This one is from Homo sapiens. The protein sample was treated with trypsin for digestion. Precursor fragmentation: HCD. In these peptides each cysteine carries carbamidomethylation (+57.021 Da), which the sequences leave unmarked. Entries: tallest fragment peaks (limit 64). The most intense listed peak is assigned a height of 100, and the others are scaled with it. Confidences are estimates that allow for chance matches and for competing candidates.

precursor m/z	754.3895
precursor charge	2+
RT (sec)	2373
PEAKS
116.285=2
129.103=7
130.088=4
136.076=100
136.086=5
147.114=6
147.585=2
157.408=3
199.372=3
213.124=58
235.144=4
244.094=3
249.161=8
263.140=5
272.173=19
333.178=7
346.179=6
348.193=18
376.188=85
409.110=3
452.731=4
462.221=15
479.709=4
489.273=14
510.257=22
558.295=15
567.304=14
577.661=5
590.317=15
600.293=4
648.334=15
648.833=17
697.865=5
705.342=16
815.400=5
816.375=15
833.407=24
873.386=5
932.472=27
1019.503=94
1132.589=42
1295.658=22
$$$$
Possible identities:
1) [Acetyl]-AVYISVQDKEGEK (firm, 99%)
Modifications: acetylation on the N-terminus; Calculated mass: 1506.7566 Da; Precursor mass error: +5.2 ppm; Share of listed intensity explained: 88%; Bond coverage: 11 of 12; From protein: Protein PBDC1 (PBDC1, Q9BVG4); Protein positions: 157-169; Residues whose order the peaks leave open: G11-E12
Fragment matches: {"129.10": "y1-H2O", "130.09": "y1-NH3", "136.08": "immonium Y", "147.11": "y1", "213.12": "b2", "235.14": "int(VY-CO)", "244.09": "int(QD)", "263.14": "int(VY)", "333.18": "y3", "348.19": "a3", "376.19": "b3", "462.22": "y4", "489.27": "b4", "510.26": "y9(2+)", "558.30": "b5-H2O", "590.32": "y5", "648.33": "y11(2+)", "648.83": "y11(2+) 13C", "697.87": "y12(2+)", "705.34": "y6", "815.40": "y7-H2O", "816.38": "y7-NH3", "833.41": "y7", "932.47": "y8", "1019.50": "y9", "1132.59": "y10", "1295.66": "y11"}